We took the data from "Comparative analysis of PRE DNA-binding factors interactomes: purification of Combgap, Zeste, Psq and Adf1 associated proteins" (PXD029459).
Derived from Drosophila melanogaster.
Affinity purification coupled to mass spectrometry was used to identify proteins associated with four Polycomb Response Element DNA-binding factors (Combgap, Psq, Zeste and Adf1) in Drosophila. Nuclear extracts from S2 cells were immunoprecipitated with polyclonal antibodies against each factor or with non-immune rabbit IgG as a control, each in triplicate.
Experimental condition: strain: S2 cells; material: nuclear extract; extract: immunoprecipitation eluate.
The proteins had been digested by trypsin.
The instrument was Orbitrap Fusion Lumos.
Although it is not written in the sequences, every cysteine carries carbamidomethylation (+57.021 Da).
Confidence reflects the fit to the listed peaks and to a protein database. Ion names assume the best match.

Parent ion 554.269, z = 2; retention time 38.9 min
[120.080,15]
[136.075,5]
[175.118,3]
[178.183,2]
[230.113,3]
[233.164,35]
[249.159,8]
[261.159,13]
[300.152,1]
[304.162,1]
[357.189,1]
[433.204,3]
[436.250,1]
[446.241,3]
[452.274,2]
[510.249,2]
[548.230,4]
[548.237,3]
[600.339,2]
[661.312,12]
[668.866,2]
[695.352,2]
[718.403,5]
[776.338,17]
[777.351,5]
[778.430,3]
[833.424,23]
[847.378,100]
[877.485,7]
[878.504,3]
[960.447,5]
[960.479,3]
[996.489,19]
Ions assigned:
| m/z | ion |
|---|---|
| 175.118 | y1 |
| 304.162 | y2 |
| 433.204 | y3 |
| 548.230 | y4 |
| 661.312 | y5 |
| 776.338 | y6 |
| 847.378 | y7 |
| 261.159 | b2 |
| 233.164 | a2 |
| 300.152 | internal-LAD |
| 120.080 | immonium F |
Interpretation: FLADLDEER
Probability correct: 99%
Modified residues: none
Calculated mass: 1106.5244 Da
Backbone bonds with an ion: 7 of 8
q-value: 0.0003